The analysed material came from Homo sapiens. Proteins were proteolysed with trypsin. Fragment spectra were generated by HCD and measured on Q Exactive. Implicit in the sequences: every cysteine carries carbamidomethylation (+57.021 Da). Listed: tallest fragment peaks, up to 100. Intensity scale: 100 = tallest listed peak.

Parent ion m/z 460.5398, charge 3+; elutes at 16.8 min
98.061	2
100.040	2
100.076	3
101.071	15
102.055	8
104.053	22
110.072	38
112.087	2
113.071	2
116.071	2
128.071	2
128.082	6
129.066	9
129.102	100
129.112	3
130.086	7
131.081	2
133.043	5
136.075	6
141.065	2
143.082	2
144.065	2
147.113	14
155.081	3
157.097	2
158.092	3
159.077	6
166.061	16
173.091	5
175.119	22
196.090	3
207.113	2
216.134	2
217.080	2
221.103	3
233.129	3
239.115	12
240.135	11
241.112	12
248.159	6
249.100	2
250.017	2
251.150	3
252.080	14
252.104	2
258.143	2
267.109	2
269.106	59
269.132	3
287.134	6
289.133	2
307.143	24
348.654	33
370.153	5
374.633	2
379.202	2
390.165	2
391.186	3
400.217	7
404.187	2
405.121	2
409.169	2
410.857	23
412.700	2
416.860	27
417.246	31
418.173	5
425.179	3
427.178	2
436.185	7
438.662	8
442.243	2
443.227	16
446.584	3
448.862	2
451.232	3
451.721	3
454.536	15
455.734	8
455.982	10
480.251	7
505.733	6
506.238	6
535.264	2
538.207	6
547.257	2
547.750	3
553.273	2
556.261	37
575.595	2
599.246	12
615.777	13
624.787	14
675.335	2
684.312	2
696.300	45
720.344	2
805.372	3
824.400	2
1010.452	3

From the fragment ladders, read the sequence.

The precursor's neutral mass is 1378.598 Da, given m/z 460.5398 and charge 3+.

y series from the C-terminal end, starting value H2O + H+ (19.018):
y1 147.113: +128.095 = K
y2 307.143: +160.030 = C(+57.02)
y3 436.185: +129.042 = E
y4 599.246: +163.061 = Y
y5 696.300: +97.054 = P
y6 824.400: +128.100 = K
y8 1010.452: +186.052 = a gap that may be A + D, or E + G (this step gives no order)
Going from the last y ion to the whole peptide (MH+): 369.15 = an unresolved gap

From a start of one proton (1.007), the b ions read from the N-terminal end:
b2 269.106: +268.099 = a gap that may be H + M (this step gives no order)
b3 370.153: +101.047 = T
b4 427.178: +57.025 = G
b6 684.312: +257.134 = a gap that may be A + W, or E + K, or R + T (this step gives no order)

From b 427.178, y 824.400 and the neutral mass: 129.03 = E

Sequence with mass gaps: <268.099>TGEKPYECK.

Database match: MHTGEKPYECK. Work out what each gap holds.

268.099 = MH (calculated 268.099)
Total: 1378.601 Da calculated, 1378.598 Da from the precursor.

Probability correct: 0.99
What each peak is:
- immonium E, 102.055
- immonium M, 104.053
- immonium H, 110.072
- y1-18, 129.102
- y1-17, 130.086
- internal TG-28, 131.081
- immonium C(cam), 133.043
- immonium Y, 136.075
- internal TG-18, 141.065
- y1, 147.113
- internal TG, 159.077
- internal HT-18, 221.103
- internal HT, 239.115
- internal EK-18, 240.135
- a2, 241.112
- internal EK, 258.143
- b2, 269.106
- y2-18, 289.133
- y2, 307.143
- y5(2+), 348.654
- b3, 370.153
- internal PYE, 390.165
- b7(2+), 391.186
- y6-17(2+), 404.187
- b4-18, 409.169
- y6(2+), 412.700
- y10(3+), 416.860
- y3-18, 418.173
- internal HTGE, 425.179
- b4, 427.178
- y3, 436.185
- prec-18(3+), 454.536
- y8(2+), 505.733
- y8(2+)+i, 506.238
- b5-18, 538.207
- y9-18(2+), 547.257
- y9-17(2+), 547.750
- y9(2+), 556.261
- y4, 599.246
- y10-18(2+), 615.777
- y10(2+), 624.787
- b6, 684.312
- y5, 696.300
- y6, 824.400
- y8, 1010.452